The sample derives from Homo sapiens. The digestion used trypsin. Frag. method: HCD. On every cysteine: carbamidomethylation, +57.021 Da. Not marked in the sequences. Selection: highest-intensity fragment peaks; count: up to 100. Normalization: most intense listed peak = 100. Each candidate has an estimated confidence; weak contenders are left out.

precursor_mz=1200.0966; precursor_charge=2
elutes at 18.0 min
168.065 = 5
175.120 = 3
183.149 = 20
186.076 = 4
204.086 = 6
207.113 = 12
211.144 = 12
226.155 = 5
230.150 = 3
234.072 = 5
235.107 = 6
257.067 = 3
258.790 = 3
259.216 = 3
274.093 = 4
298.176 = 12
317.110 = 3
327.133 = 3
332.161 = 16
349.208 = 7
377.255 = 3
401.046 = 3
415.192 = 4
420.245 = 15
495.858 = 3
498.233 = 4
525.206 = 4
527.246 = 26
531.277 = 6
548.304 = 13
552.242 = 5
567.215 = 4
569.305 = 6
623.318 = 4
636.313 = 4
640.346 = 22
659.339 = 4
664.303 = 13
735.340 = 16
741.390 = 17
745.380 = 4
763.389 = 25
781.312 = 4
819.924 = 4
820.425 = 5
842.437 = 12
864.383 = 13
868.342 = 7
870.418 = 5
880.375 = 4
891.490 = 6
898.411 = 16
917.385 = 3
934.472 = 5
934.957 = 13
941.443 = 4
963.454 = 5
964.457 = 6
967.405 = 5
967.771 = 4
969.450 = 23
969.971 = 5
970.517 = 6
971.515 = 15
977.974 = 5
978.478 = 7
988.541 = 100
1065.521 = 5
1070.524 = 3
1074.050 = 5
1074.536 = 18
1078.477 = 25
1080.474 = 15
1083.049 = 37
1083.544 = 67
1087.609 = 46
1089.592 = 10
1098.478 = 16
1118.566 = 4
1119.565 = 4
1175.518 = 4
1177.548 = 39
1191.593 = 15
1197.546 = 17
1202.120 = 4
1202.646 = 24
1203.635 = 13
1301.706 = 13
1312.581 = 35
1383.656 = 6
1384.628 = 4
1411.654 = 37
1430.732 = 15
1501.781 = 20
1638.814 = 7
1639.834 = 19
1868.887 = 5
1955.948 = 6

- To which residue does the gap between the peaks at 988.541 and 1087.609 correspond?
  That is a gap of 99.068, so it matches valine (V) (residue mass 99.068).

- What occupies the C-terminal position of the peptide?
  Lysine [K].

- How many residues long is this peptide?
  The peptide is 23 residues long.

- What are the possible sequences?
  YAPISGGDHAEVDVPKSQQATTK (confidence 0.99)

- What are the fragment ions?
  349.208 y3, 420.245 y4, 548.304 y5, 763.389 y7, 891.490 y8, 988.541 y9, 1087.609 y10, 1202.646 y11, 1301.706 y12, 1430.732 y13, 1501.781 y14, 1638.814 y15, 819.924 y15²⁺, 934.472 y18²⁺, 977.974 y19²⁺, 1083.049 y21²⁺, 1118.566 y22²⁺, 235.107 b2, 332.161 b3, 898.411 b9, 969.450 b10, 1098.478 b11, 1197.546 b12, 1312.581 b13, 1411.654 b14, 230.150 y2-H2O, 531.277 y5-NH3, 659.339 y6-NH3, 745.380 y7-H2O, 970.517 y9-H2O, 971.515 y9-NH3, 1074.050 y21-H2O²⁺, 1074.536 y21-NH3²⁺, 1080.474 b11-H2O, 207.113 a2, 941.443 a10, 1383.656 a14, 1191.593 p-NH3²⁺, 183.149 int PI-CO, 211.144 int PI, 226.155 int PK, 298.176 int PIS, 317.110 int SGGD, 415.192 int SQQA, 527.246 int PISGGD, 569.305 int PKSQQ, 640.346 int PKSQQA, 820.425 y15²⁺ iso1, 978.478 y19²⁺ iso1, 1083.544 y21²⁺ iso1

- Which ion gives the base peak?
  m/z 988.541 corresponds to y9, i.e. the last 9 residues (PKSQQATTK), charge 1+.

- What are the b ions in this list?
  b2, b3, b9, b10, b11, b12, b13 and b14.

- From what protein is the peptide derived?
  Tenascin (TNC, P24821), residues 927 to 949.

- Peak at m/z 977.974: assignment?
  The ion observed at m/z 977.974 is y19²⁺. It represents the last 19 residues (SGGDHAEVDVPKSQQATTK), charge 2+.